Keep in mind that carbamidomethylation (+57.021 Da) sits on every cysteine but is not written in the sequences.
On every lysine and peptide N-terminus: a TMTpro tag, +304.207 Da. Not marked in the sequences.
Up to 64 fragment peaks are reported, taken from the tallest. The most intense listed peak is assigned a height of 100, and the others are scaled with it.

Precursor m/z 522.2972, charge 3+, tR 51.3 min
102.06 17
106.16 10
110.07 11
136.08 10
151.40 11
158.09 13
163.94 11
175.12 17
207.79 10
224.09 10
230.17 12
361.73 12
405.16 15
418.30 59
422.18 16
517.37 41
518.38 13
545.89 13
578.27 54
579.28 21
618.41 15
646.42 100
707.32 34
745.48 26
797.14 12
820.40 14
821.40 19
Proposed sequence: LVEVLEGVCSR
Match confidence: 99%
Molecular formula: C61[13C]7H118N16[15N]2O21S; Monoisotopic mass: 1563.8615 Da; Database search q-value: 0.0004; Species: Mus musculus
Interpreted peaks:
102.06 17 immonium E
106.16 10 unassigned
110.07 11 unassigned
136.08 10 unassigned
151.40 11 unassigned
158.09 13 y1-NH3
163.94 11 unassigned
175.12 17 y1
207.79 10 unassigned
224.09 10 unassigned
230.17 12 unassigned
361.73 12 unassigned
405.16 15 y3-NH3
418.30 59 b1
422.18 16 y3
517.37 41 b2
518.38 13 unassigned
545.89 13 unassigned
578.27 54 y5
579.28 21 unassigned
618.41 15 a3
646.42 100 b3
707.32 34 y6
745.48 26 b4
797.14 12 unassigned
820.40 14 y7
821.40 19 unassigned

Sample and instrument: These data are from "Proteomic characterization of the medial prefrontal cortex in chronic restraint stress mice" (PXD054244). The origin of the sample is Mus musculus. Conditions of this sample: material: medial prefrontal cortex. The digestion used trypsin. The experiment used Orbitrap Fusion Lumos as its mass spectrometer.